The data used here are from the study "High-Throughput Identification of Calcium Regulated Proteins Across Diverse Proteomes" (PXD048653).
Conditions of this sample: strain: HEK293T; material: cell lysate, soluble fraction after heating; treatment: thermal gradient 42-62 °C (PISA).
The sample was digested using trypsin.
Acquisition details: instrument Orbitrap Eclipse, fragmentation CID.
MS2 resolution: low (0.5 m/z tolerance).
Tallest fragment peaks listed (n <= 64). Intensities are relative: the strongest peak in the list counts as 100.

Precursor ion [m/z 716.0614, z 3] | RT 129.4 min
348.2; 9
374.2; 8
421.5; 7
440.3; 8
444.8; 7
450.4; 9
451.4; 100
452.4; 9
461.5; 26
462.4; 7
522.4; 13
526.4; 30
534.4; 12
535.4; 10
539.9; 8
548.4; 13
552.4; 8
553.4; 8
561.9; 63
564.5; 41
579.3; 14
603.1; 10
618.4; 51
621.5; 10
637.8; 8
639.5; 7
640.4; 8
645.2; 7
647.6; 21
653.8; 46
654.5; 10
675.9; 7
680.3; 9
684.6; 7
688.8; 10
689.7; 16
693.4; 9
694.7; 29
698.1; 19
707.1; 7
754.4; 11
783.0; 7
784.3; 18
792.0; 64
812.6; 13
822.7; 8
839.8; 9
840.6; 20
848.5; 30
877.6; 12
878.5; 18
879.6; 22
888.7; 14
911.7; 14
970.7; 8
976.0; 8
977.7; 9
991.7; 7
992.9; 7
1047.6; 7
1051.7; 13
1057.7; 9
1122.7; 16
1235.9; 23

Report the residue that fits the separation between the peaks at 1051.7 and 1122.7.
A residue mass of 71.0, that of alanine (A), matches the observed gap of 71.0.

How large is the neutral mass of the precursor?
2145.162 Da, where the mass equals 3 times (m/z − 1.00728).

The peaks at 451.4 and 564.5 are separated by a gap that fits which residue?
The difference is 113.1, which corresponds to leucine or isoleucine (L/I), residue mass 113.1.

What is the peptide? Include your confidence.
{"[+304.2071]-SNDPVAYALAEM[+15.9949]LK[+304.2071]": "almost certain"}

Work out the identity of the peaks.
y1	451.4
b12++	792.0
b8++	561.9
b9++	618.4
b10++	653.8
y2	564.5
b7++	526.4
b13++	848.5
b9	1235.9
y4	840.6
b8	1122.7
y5	911.7
b6	888.7
b7	1051.7
y7++	548.4
b3	621.5
b13-H2O++	839.8
y1 13C	452.4
y4-H2O	822.7
b12-H2O++	783.0

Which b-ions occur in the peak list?
b3, b6, b7, b8, b9, b10, b12 and b13.